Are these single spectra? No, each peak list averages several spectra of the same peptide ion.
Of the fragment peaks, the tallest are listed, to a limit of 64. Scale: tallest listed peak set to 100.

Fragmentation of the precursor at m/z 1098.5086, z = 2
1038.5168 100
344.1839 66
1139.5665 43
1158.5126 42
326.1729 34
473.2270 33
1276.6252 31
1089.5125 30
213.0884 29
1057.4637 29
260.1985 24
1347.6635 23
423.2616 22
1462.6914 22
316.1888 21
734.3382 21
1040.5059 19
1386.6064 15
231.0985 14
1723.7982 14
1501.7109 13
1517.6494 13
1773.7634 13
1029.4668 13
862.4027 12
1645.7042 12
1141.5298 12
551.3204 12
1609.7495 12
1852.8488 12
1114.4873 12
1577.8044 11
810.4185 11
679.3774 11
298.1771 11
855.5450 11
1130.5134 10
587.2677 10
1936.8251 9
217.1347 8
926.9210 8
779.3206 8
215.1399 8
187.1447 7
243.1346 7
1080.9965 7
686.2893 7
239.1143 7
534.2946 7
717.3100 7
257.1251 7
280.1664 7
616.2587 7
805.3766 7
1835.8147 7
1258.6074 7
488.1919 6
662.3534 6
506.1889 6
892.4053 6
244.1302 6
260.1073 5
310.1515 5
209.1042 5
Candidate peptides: {"[Acetyl]-STIENFDAHTPMMQQYLK": "99%"}
PTMs: acetylation on the N-terminus; Formula: C96H146N24O31S2
Fragment ions:
1038.5168 100 [y8]
344.1839 66 [b3]
1139.5665 43 [y9]
1158.5126 42 [b10]
326.1729 34 [b3-H2O]
473.2270 33 [b4]
1276.6252 31 [y10]
1089.5125 30 [prec-H2O²⁺]
213.0884 29 [b2-H2O]
1057.4637 29 [b9]
260.1985 24 [y2]
1347.6635 23 [y11]
423.2616 22 [y3]
1462.6914 22 [y12]
316.1888 21 [a3]
734.3382 21 [b6]
1040.5059 19 [?]
1386.6064 15 [b12]
231.0985 14 [b2]
1723.7982 14 [y14]
1501.7109 13 [?]
1517.6494 13 [b13]
1773.7634 13 [b15]
1029.4668 13 [a9]
862.4027 12 [y14²⁺]
1645.7042 12 [b14]
1141.5298 12 [?]
551.3204 12 [y4]
1609.7495 12 [y13]
1852.8488 12 [y15]
1114.4873 12 [?]
1577.8044 11 [?]
810.4185 11 [y6]
679.3774 11 [y5]
298.1771 11 [?]
855.5450 11 [?]
1130.5134 10 [a10]
587.2677 10 [b5]
1936.8251 9 [b16]
217.1347 8 [?]
926.9210 8 [y15²⁺]
779.3206 8 [int PMMQQY]
215.1399 8 [int TI]
187.1447 7 [int TI-CO]
243.1346 7 [int IE]
1080.9965 7 [?]
686.2893 7 [?]
239.1143 7 [int HT]
534.2946 7 [y4-NH3]
717.3100 7 [b6-NH3]
257.1251 7 [int QQ]
280.1664 7 [?]
616.2587 7 [int PMMQQ]
805.3766 7 [y13²⁺]
1835.8147 7 [y15-NH3]
1258.6074 7 [y10-H2O]
488.1919 6 [?]
662.3534 6 [y5-NH3]
506.1889 6 [int ENFD]
892.4053 6 [?]
244.1302 6 [?]
260.1073 5 [int MQ]
310.1515 5 [int AHT]
209.1042 5 [int AH]

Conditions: Sample organism: Escherichia coli. Fragmentation was done with HCD.